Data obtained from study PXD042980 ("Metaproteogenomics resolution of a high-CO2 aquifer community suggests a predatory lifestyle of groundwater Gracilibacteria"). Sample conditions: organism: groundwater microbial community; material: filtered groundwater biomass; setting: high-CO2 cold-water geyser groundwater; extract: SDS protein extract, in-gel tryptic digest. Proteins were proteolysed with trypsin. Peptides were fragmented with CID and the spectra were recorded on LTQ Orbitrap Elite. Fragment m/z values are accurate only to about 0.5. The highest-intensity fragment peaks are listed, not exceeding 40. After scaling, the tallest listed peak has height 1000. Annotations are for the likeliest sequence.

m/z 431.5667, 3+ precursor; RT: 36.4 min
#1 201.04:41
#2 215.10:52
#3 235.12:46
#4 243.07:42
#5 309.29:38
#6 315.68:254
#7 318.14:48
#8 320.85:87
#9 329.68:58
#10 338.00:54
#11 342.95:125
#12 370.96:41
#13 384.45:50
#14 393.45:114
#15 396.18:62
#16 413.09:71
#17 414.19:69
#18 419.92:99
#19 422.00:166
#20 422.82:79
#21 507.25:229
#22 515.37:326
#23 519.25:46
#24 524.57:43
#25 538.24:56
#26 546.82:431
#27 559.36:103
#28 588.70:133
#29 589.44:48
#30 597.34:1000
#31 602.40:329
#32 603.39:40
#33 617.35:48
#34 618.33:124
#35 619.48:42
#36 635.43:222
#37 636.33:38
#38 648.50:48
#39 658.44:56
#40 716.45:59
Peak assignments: 393.45: y(3) +FVK, 507.25: y(4) +N, 635.43: y(5) +Q, 546.82: y(9)^2, 597.34: y(10)^2 +T, 559.36: b(5), 658.44: b(6) +V, 524.57: b(9)^2 +QNF, 618.33: y(5)-NH3, 320.85: b(6)-H2O^2, 515.37: b(9)-H2O^2, 619.48: y(5)-NH3 13C, 636.33: y(5) 13C
Best hit: VTKDDVQNFVK, probability 0.99
Mods: none
Molecular formula: C57H93N15O19
Calculated monoisotopic mass: 1291.6772 Da
Precursor error: +0.8 ppm
Share of listed intensity explained: 56%
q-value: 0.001
Precursor neutral mass: 1291.678 Da
Stretches of unproven order: K3-D5, V10-K11